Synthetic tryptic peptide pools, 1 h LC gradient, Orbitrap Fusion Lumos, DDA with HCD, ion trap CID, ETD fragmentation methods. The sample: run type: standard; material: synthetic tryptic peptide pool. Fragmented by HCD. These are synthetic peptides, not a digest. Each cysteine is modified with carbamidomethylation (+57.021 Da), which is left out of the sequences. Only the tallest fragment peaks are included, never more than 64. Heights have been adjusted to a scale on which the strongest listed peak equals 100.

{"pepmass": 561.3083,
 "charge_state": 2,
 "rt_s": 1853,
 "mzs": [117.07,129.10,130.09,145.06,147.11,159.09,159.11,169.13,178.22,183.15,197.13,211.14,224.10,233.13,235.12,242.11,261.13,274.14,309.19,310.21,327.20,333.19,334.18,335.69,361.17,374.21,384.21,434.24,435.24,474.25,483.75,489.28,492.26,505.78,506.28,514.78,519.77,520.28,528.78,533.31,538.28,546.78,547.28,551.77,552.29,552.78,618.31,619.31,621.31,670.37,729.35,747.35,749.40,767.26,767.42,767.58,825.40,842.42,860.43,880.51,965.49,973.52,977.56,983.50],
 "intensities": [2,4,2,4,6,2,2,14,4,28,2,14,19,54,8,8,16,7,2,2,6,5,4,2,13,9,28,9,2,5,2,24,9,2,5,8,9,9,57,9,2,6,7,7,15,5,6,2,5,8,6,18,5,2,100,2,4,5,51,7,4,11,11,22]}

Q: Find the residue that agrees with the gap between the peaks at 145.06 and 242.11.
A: The separation is 97.05, consistent with proline (P) at residue mass 97.05.

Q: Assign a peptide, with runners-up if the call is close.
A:
1. GSPLPHVTWK - 99%

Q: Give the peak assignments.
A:
147.11: y1 +K
333.19: y2 +W
434.24: y3 +T
533.31: y4 +V
670.37: y5 +H
335.69: y5++
767.42: y6 +P
384.21: y6++
880.51: y7 +L
977.56: y8 +P
489.28: y8++
145.06: b2 +GS
242.11: b3 +P
129.10: y1-H2O
130.09: y1-NH3
749.40: y6-H2O
224.10: b3-H2O
117.07: a2
334.18: int PHV
435.24: int PHVT
621.31: int PHVTW
159.09: Imm-W

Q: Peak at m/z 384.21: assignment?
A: Ion: y6++. m/z: 384.21. Corresponds to the last 6 residues (PHVTWK), charge 2+.

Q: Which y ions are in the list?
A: y1, y2, y3, y4, y5, y6, y7 and y8.

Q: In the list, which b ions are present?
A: b2 and b3.